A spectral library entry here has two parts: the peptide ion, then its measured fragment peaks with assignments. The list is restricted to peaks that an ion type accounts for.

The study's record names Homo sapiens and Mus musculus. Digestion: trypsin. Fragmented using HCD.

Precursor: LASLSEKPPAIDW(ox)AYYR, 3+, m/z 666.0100
129.113 = 178 imm(R)
136.076 = 484 imm(Y)
157.133 = 831 a2
158.092 = 338 y1-NH3
159.092 = 261 imm(W)
175.119 = 239 y1
185.128 = 610 b2
254.150 = 154 b3-H2O
572.285 = 211 y4
634.310 = 744 y10^2
774.354 = 370 y5
806.399 = 162 y13^2
889.398 = 414 y6
906.448 = 341 y15^2
941.971 = 240 y16^2
1170.551 = 229 y9
1267.609 = 999 y10
Posterior probability: 90%

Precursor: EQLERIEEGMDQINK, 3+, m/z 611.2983
129.102 = 648 y1-H2O
130.086 = 224 y1-NH3
147.112 = 436 y1
240.098 = 757 b2-H2O
243.134 = 115 internal LE
244.093 = 191 internal DQ
244.130 = 168 y2-NH3
258.109 = 220 b2
261.156 = 639 y2
353.182 = 176 b3-H2O
374.241 = 220 y3
399.234 = 179 internal LER
485.267 = 143 y4-NH3
502.298 = 180 y4
528.279 = 135 internal ERIE
617.326 = 450 y5
638.325 = 384 b5-H2O
658.322 = 121 y11-NH3^2
666.829 = 288 y11^2
722.342 = 158 y12-H2O^2
731.353 = 563 y12^2
748.363 = 174 y6
751.410 = 243 b6-H2O
778.888 = 86 y13-H2O^2
779.390 = 121 y13-NH3^2
787.895 = 999 y13^2
805.386 = 503 y7
843.414 = 111 y14-NH3^2
880.453 = 294 b7-H2O
934.430 = 355 y8
1009.485 = 154 b8-H2O
1063.462 = 115 y9
1066.512 = 241 b9-H2O
Posterior probability: 99%

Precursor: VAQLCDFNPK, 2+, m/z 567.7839
120.081 = 187 imm(F)
129.102 = 224 y1-H2O
130.086 = 66 y1-NH3
143.118 = 637 a2
147.113 = 155 y1
171.113 = 572 b2
200.103 = 358 internal AQ
214.155 = 138 internal QL-CO
219.044 = 34 internal CD
226.154 = 136 y2-H2O
242.150 = 81 internal QL
244.165 = 727 y2
262.119 = 42 internal FN
271.177 = 37 a3
299.171 = 415 b3
313.188 = 83 internal AQL
332.126 = 40 internal LCD
341.181 = 147 y3-NH3
358.208 = 214 y3
377.146 = 31 internal DFN
473.726 = 511 y8-H2O^2
480.155 = 42 internal CDFN
488.249 = 30 y4-NH3
505.277 = 352 y4
620.304 = 208 y5
705.305 = 31 y6-H2O
706.293 = 40 y6-NH3
723.313 = 969 y6
836.397 = 999 y7
946.444 = 68 y8-H2O
947.429 = 374 y8-NH3
964.455 = 292 y8
1018.473 = 44 y9-NH3
1035.491 = 287 y9
Posterior probability: 99%

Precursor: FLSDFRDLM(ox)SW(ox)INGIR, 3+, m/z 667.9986
120.081 = 999 imm(F)
159.091 = 41 imm(W)
173.129 = 24 internal LS-CO
175.119 = 90 y1
201.124 = 23 internal LS
233.164 = 600 a2
261.159 = 128 b2
442.242 = 23 y4-NH3
459.268 = 101 y4
506.238 = 20 internal SDFR
572.354 = 121 y5
738.389 = 225 y12-CH4SO^2
761.388 = 23 y12-H2O^2
770.389 = 309 y12^2
774.421 = 28 y6
795.904 = 62 y13-CH4SO^2
827.907 = 54 y13^2
839.419 = 388 y14-CH4SO^2
861.461 = 80 y7
862.421 = 68 y14-H2O^2
863.421 = 88 b7-H2O
871.420 = 574 y14^2
881.409 = 44 b7
895.962 = 94 y15-CH4SO^2
919.456 = 37 y15-NH3^2
927.960 = 153 y15^2
Posterior probability: 90%